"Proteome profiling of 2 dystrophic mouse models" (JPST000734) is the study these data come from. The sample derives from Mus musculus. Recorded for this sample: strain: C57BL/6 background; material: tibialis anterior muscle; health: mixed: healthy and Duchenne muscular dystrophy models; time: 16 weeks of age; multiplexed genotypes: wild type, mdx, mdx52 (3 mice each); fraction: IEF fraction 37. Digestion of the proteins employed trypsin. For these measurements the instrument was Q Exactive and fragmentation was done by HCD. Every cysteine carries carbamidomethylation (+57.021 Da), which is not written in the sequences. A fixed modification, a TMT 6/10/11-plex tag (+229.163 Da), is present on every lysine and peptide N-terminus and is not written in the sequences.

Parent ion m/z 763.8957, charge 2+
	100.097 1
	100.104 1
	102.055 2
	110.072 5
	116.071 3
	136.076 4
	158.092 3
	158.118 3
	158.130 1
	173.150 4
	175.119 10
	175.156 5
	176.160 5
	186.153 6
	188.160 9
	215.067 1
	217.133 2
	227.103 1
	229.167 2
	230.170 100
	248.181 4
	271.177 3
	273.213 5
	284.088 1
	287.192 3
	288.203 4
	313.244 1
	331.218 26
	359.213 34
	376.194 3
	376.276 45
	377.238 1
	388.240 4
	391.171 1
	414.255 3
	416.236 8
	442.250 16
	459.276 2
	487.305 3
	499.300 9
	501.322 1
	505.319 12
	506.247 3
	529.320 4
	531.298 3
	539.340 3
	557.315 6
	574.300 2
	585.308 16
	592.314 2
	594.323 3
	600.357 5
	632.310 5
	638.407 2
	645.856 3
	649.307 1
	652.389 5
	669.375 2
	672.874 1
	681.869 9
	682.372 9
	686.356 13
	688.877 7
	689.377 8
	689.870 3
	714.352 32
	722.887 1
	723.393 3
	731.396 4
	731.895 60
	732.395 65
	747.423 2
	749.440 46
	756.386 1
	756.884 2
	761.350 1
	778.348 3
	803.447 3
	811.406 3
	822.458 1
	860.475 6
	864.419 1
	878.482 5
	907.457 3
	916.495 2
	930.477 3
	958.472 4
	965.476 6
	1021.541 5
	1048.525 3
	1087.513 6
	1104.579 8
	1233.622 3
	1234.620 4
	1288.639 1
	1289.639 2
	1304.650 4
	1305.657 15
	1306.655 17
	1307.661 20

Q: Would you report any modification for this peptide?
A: Yes, it has oxidation on M2 and methylation on E3.

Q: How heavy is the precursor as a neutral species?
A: 1525.777 Da [(m/z − 1.00728) × 2].

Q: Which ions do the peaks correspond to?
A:
* 376.276 = y1
* 505.319 = y2
* 652.389 = y3
* 749.440 = y4
* 878.482 = y5
* 1021.541 = y6
* 359.213 = b1
* 506.247 = b2
* 649.307 = b3
* 778.348 = b4
* 487.305 = y2-H2O
* 860.475 = y5-H2O
* 1104.579 = y7-CH4SO
* 442.250 = b2-CH4SO
* 585.308 = b3-CH4SO
* 714.352 = b4-CH4SO
* 811.406 = b5-CH4SO
* 958.472 = b6-CH4SO
* 1087.513 = b7-CH4SO
* 331.218 = a1
* 731.895 = parent-CH4SO++
* 102.055 = imm E
* 230.170 = whole tag
* 732.395 = parent-CH4SO++ isotope

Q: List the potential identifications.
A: EM[+15.9949]E[+14.0157]EPFEK
Assignment confidence: probable

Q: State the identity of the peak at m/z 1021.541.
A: m/z 1021.541 corresponds to y6, i.e. the last 6 residues (EEPFEK), charge 1+.

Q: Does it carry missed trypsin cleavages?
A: There are none.

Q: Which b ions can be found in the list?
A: b1, b2, b3 and b4.

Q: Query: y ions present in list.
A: y1, y2, y3, y4, y5 and y6.